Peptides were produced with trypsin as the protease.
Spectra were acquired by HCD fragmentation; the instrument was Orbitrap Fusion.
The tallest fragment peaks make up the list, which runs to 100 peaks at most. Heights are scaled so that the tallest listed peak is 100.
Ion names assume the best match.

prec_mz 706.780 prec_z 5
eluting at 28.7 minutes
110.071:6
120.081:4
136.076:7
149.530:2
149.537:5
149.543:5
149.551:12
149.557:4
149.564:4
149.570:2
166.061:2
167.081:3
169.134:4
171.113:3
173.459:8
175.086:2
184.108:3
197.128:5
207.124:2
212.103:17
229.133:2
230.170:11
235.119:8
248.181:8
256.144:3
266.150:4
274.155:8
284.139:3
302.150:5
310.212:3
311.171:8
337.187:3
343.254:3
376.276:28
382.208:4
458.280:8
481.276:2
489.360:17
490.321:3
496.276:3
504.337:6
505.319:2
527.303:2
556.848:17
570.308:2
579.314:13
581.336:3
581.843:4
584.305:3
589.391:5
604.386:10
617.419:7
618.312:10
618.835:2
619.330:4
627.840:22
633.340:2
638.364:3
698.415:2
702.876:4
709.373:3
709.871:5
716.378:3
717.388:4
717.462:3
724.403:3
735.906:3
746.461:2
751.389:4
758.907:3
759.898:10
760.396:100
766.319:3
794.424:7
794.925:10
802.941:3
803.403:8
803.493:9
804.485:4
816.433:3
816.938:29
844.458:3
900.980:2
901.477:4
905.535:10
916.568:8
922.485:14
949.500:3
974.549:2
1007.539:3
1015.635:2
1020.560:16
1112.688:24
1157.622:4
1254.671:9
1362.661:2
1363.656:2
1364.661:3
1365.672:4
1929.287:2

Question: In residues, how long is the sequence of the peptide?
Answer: Number of residues: 25.

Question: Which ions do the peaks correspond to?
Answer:
| m/z | ion |
|---|---|
| 110.071 | Imm-H |
| 136.076 | Imm-Y |
| 171.113 | internal-VA |
| 184.108 | internal-PN-CO |
| 207.124 | internal-PH-CO |
| 212.103 | internal-PN |
| 230.170 | cleaved tag |
| 235.119 | internal-PH |
| 311.171 | internal-PNV |
| 343.254 | b1 |
| 376.276 | y1 |
| 382.208 | internal-PNVA |
| 458.280 | b2 |
| 481.276 | internal-PNVAV |
| 489.360 | y2 |
| 570.308 | y8-H2O++ |
| 579.314 | y8++ |
| 581.336 | b6++ |
| 581.843 | b6++ 13C |
| 604.386 | y3 |
| 618.312 | b3 |
| 618.835 | y9-H2O++ |
| 619.330 | y9-NH3++ |
| 627.840 | y9++ |
| 633.340 | y15+++ |
| 638.364 | b7++ |
| 702.876 | b8++ |
| 709.373 | y10++ |
| 709.871 | y10++ 13C |
| 716.378 | internal-K[+229.1629]NED |
| 751.389 | b9-H2O++ |
| 758.907 | y11++ |
| 760.396 | b9++ |
| 794.424 | y12++ |
| 794.925 | y12++ 13C |
| 816.938 | b10++ |
| 900.980 | y14++ |
| 901.477 | y14++ 13C |
| 905.535 | y6 |
| 922.485 | b12++ |
| 949.500 | y15++ |
| 1007.539 | b14++ |
| 1020.560 | y7 |
| 1157.622 | y8 |
| 1254.671 | y9 |

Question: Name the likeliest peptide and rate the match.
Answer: [+229.1629]-IDC[+57.0215]VSK[+229.1629]NEDIPNVAVYPHN[+0.9840]GMIDLK[+229.1629] [99%]